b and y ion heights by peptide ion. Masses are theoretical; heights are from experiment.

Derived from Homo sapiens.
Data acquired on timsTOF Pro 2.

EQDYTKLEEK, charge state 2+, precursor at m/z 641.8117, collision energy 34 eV
- Peak: 276.155 / 32 "y2"
- Peak: 373.135 / 18 "b3"
- Peak: 405.198 / 48 "y3"
- Peak: 518.282 / 100 "y4"
- Peak: 646.377 / 52 "y5"
- Peak: 747.425 / 78 "y6"
- Peak: 765.341 / 20 "b6"
- Peak: 878.425 / 18 "b7"
- Peak: 910.488 / 38 "y7"
- Peak: 1007.468 / 53 "b8"
- Peak: 1025.515 / 46 "y8"
- Peak: 1136.511 / 38 "b9"

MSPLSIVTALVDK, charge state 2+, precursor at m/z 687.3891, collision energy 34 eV
- Peak: 219.080 / 62 "b2"
- Peak: 262.140 / 17 "y2"
- Peak: 316.133 / 17 "b3"
- Peak: 361.208 / 48 "y3"
- Peak: 429.217 / 32 "b4"
- Peak: 474.292 / 17 "y4"
- Peak: 545.329 / 50 "y5"
- Peak: 629.333 / 33 "b6"
- Peak: 646.377 / 57 "y6"
- Peak: 728.401 / 39 "b7"
- Peak: 745.445 / 78 "y7"
- Peak: 858.529 / 59 "y8"
- Peak: 945.562 / 100 "y9"
- Peak: 1058.646 / 8 "y10"
- Peak: 1155.698 / 32 "y11"
- Peak: 1242.730 / 8 "y12"

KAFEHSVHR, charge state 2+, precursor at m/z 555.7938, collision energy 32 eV
- Peak: 312.178 / 51 "y2"
- Peak: 476.250 / 26 "b4"
- Peak: 498.278 / 9 "y4"
- Peak: 635.337 / 54 "y5"
- Peak: 764.380 / 100 "y6"
- Peak: 911.448 / 51 "y7"
- Peak: 982.485 / 10 "y8"

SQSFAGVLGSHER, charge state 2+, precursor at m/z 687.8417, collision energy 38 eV
- Peak: 441.220 / 69 "y3"
- Peak: 450.198 / 20 "b4"
- Peak: 521.235 / 100 "b5"
- Peak: 528.253 / 92 "y4"
- Peak: 585.274 / 38 "y5"
- Peak: 698.358 / 77 "y6"
- Peak: 854.448 / 33 "y8"
- Peak: 925.485 / 18 "y9"
- Peak: 1072.553 / 43 "y10"
- Peak: 1159.585 / 43 "y11"

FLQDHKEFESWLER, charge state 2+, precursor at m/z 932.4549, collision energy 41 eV
- Peak: 504.245 / 100 "b4"
- Peak: 603.325 / 34 "y4"
- Peak: 690.357 / 73 "y5"
- Peak: 769.399 / 91 "b6"
- Peak: 898.442 / 46 "b7"
- Peak: 966.468 / 76 "y7"
- Peak: 1095.510 / 66 "y8"
- Peak: 1223.605 / 35 "y9"
- Peak: 1360.664 / 62 "y10"
- Peak: 1475.691 / 27 "y11"

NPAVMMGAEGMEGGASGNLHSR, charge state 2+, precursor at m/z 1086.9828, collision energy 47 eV
- Peak: 283.140 / 33 "b3"
- Peak: 382.208 / 85 "b4"
- Peak: 399.210 / 56 "y3"
- Peak: 512.294 / 51 "y4"
- Peak: 513.249 / 81 "b5"
- Peak: 644.289 / 15 "b6"
- Peak: 683.358 / 100 "y6"
- Peak: 701.311 / 65 "b7"
- Peak: 770.390 / 85 "y7"
- Peak: 772.348 / 26 "b8"
- Peak: 898.449 / 19 "y9"
- Peak: 1084.513 / 12 "y11"
- Peak: 1089.453 / 87 "b11"
- Peak: 1272.575 / 13 "y13"
- Peak: 1401.618 / 42 "y14"
- Peak: 1529.676 / 24 "y16"
- Peak: 1661.672 / 23 "b18"